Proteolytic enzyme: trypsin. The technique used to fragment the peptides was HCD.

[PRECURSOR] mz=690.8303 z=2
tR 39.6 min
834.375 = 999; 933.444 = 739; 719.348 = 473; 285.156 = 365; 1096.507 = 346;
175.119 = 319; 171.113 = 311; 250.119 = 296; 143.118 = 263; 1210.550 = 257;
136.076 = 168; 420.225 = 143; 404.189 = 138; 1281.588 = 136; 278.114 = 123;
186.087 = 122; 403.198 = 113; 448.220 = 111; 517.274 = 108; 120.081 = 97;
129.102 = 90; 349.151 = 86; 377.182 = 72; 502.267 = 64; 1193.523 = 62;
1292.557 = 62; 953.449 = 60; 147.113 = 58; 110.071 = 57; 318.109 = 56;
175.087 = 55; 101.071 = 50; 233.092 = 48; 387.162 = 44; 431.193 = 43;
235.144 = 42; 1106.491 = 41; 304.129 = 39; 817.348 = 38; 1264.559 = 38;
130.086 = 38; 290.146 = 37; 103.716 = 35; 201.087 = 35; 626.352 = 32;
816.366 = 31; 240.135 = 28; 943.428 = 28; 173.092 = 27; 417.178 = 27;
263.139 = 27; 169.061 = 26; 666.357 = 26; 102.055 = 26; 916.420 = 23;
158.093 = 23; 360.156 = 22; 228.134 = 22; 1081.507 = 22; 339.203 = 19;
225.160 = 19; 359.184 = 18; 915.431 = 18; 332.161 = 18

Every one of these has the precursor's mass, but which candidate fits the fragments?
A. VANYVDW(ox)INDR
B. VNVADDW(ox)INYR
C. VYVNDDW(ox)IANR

Answer: A
Matched b and y ions stand at 13 for A, 3 for B and 3 for C.

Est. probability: 0.90
Identified fragments:
imm(Y) 136.076
a2 143.118
y1-NH3 158.093
b2 171.113
y1 175.119
internal-AN 186.087
internal-IN 228.134
internal-YV-CO 235.144
internal-NY-CO 250.119
internal-YV 263.139
internal-NY 278.114
b3 285.156
y2 290.146
internal-DW(ox) 318.109
internal-ANY 349.151
internal-NYV 377.182
y3-NH3 387.162
y3 404.189
internal-VDW(ox) 417.178
a4 420.225
b4-NH3 431.193
b4 448.220
y4 517.274
y5 719.348
y6-H2O 816.366
y6-NH3 817.348
y6 834.375
y7-H2O 915.431
y7-NH3 916.420
y7 933.444
y8 1096.507
y9-NH3 1193.523
y9 1210.550
y10-NH3 1264.559
y10 1281.588